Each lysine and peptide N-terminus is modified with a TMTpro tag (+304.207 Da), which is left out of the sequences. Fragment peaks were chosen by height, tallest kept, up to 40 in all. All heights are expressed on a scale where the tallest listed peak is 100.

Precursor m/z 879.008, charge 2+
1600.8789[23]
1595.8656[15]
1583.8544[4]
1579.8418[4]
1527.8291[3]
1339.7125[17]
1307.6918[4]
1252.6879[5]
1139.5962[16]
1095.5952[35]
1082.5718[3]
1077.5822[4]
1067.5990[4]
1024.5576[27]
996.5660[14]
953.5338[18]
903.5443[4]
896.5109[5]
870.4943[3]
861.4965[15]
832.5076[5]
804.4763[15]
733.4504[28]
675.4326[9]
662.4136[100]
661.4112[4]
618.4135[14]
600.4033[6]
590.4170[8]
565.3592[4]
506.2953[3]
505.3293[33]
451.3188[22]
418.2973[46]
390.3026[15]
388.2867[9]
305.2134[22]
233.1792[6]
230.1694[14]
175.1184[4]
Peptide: ISIGEGYAPNK
Confidence: confident, 99%
Monoisotopic mass: 1756.0016 Da
Explained intensity: 83%
Bond coverage: 10 of 10
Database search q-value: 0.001
Neutral mass: 1756.001 Da
Fragment annotation:
662.41,y3
418.30,b1
1095.60,b8
505.33,b2
733.45,y4
1024.56,b7
451.32,y1
305.21,intact tag
953.53,y6
1339.71,y10
1139.60,y8
804.48,b5
861.50,b6
390.30,a1
618.41,b3
996.57,a7
675.43,b4
590.42,a3
600.40,b3-H2O
1252.69,y9
896.51,y5
1077.58,b8-H2O
1067.60,a8
565.36,y2
1082.57,y7
870.49,precursor-NH3++

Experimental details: Sample origin: Mus musculus. Conditions of this sample: strain: C57BL/6J; genotype: wild type; mixed in run: ages 6, 15, 24 and 30 months. The digesting enzyme was trypsin. Which instrument? Orbitrap Fusion Lumos.